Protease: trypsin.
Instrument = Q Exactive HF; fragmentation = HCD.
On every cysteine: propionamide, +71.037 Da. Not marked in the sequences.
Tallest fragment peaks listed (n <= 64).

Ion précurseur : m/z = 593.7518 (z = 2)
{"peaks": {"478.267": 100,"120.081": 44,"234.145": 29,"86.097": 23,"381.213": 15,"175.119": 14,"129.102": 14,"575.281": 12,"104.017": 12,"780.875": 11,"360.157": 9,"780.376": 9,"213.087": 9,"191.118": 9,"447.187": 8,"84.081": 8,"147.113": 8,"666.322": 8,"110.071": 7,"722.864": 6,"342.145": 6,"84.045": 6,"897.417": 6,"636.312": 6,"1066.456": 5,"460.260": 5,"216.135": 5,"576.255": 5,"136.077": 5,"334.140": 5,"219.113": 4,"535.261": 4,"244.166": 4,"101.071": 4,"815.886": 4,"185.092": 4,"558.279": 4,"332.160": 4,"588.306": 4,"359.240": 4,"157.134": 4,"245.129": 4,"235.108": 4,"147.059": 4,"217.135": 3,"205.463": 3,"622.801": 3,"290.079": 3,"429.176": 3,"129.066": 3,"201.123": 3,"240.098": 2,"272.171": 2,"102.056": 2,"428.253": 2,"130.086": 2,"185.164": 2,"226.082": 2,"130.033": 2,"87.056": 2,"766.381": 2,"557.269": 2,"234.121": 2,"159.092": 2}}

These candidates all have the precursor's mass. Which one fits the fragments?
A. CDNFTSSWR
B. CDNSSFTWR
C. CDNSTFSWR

A.

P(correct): 0.98
Peaks accounted for:
F immonium: 120.081
y1: 175.119
y7: 897.417
y5: 636.312
y4: 535.261
a1: 147.059
b2: 290.079
N immonium: 87.056
W immonium: 159.092